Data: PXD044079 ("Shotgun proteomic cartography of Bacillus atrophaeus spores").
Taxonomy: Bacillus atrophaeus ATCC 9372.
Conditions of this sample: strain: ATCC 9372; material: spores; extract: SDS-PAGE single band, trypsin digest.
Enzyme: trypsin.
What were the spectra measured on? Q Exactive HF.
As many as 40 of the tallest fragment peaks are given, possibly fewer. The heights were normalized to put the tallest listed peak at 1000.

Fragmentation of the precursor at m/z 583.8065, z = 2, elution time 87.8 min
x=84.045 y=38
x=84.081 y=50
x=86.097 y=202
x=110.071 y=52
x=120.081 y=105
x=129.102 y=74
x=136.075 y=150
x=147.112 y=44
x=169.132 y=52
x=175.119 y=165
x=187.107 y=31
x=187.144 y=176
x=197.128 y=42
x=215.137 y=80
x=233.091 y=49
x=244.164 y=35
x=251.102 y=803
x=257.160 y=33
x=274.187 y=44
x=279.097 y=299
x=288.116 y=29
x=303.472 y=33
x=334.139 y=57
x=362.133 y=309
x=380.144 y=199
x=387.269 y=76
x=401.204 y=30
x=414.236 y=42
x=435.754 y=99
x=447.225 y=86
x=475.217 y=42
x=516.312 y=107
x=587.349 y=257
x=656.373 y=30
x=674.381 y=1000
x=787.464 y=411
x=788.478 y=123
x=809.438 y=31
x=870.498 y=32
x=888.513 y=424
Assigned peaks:
- y1, 175.119
- y2, 274.187
- y3, 387.269
- y4, 516.312
- y5, 587.349
- y6, 674.381
- y7, 787.464
- y8, 888.513
- b2, 279.097
- b3, 380.144
- y2-NH3, 257.160
- y6-H2O, 656.373
- y8-H2O, 870.498
- y8-H2O^2, 435.754
- b3-H2O, 362.133
- b4-H2O, 475.217
- a2, 251.102
- int TL-CO, 187.144
- int TL-H2O, 197.128
- int TL, 215.137
- int SAE, 288.116
- int LSAE, 401.204
- Imm-E-H2O, 84.045
- Imm-L/I, 86.097
- Imm-Y, 136.075
Peptide: DYTLSAEIVR (firm, 99%)
PTMs: none
Molecular formula: C51H83N13O18
Monoisotopic mass: 1165.5979 Da
Cleavages seen: 8 of 9
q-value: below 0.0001
Organism: Bacillus atrophaeus
Precursor neutral mass: 1165.598 Da